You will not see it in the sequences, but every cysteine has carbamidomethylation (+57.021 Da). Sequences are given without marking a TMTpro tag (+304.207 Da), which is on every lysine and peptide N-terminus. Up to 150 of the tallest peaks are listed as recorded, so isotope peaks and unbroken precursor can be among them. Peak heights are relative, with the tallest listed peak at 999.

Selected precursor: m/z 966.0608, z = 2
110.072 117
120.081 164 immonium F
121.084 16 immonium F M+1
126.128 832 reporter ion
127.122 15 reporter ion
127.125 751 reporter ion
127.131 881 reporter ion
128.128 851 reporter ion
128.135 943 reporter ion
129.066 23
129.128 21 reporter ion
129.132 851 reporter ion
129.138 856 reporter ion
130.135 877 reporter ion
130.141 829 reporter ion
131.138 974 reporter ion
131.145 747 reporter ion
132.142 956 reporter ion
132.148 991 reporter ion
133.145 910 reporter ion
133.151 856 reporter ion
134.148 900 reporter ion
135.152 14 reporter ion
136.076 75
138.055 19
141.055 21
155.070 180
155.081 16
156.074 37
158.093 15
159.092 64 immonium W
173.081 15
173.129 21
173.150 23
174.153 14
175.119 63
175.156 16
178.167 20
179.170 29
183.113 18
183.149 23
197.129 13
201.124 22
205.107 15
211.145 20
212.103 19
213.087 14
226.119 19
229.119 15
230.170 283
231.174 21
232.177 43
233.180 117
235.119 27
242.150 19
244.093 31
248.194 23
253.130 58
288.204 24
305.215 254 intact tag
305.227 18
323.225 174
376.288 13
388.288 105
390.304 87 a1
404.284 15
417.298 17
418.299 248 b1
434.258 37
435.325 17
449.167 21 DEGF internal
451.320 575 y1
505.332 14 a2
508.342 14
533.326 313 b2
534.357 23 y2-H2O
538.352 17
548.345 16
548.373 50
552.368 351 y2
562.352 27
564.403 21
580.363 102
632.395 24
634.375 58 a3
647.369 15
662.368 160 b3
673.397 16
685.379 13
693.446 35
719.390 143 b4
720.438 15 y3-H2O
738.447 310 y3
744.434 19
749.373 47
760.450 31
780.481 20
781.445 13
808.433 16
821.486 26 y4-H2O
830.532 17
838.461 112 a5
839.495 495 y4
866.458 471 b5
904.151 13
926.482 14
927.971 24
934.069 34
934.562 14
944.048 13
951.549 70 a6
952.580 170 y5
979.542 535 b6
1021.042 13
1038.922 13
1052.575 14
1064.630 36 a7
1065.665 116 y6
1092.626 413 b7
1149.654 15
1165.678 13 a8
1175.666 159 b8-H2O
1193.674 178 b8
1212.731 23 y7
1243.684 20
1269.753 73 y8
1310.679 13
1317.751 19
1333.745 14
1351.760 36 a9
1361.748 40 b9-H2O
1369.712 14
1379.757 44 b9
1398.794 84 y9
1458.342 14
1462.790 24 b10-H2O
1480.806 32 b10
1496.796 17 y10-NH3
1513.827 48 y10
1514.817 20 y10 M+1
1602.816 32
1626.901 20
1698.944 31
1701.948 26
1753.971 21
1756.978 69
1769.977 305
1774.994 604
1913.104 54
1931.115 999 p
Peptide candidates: {"LDEGFLITWTK": "99%"}
Chemical formula: C79[13C]14H145N15[15N]4O24
Calculated monoisotopic mass: 1930.1061 Da
Intensity explained: 85%
Protein: hexokinase (HK1, A0A9F2KVR1)
Precursor neutral mass: 1930.107 Da
Order taken from the database: none

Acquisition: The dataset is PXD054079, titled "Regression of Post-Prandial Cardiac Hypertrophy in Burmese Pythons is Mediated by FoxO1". Source organism: Python bivittatus. Proteins were cut into peptides with trypsin. Instrument used: Q Exactive HF-X. Fragment peaks have been charge-reduced to 1+ wherever their charge could be determined.